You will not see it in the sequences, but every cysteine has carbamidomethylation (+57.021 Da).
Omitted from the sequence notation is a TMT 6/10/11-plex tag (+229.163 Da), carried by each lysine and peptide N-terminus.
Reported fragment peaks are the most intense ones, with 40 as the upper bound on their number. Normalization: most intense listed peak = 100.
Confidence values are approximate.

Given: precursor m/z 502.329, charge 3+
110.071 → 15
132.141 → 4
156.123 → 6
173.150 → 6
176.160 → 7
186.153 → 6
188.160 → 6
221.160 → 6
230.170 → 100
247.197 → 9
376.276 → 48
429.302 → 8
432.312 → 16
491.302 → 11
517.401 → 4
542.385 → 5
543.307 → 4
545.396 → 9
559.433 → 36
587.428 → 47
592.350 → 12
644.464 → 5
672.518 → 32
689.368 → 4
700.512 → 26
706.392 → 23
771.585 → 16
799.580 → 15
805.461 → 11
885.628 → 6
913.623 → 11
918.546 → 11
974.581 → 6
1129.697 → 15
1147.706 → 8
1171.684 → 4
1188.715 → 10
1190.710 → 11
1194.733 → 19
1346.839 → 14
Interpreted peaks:
y1	376.276
y2	491.302
y3	592.350
y4	706.392
y5	805.461
y6	918.546
b1	587.428
b2	700.512
b3	799.580
b4	913.623
b6	1129.697
y4-NH3	689.368
a1	559.433
a2	672.518
a3	771.585
a4	885.628
cleaved tag	230.170
Call: KLVNTDK
Assignment confidence: 99%
PTMs: only the fixed ones
Formula: C59[13C]12H124N13[15N]3O18
Share of listed intensity explained: 69%
Cleavages seen: 6 of 6
Protein: Protein transport protein Sec24D (SEC24D, O94855)
Location: 600-606
Precursor neutral mass: 1503.965 Da
Residues the ladder does not order: none

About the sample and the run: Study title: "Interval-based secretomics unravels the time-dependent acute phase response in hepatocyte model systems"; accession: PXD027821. This sample is of Homo sapiens origin. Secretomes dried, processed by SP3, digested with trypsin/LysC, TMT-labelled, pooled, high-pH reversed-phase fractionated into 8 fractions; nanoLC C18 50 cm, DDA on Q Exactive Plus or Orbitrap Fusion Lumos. Sample conditions: material: secretome (cell culture supernatant). Protease: trypsin.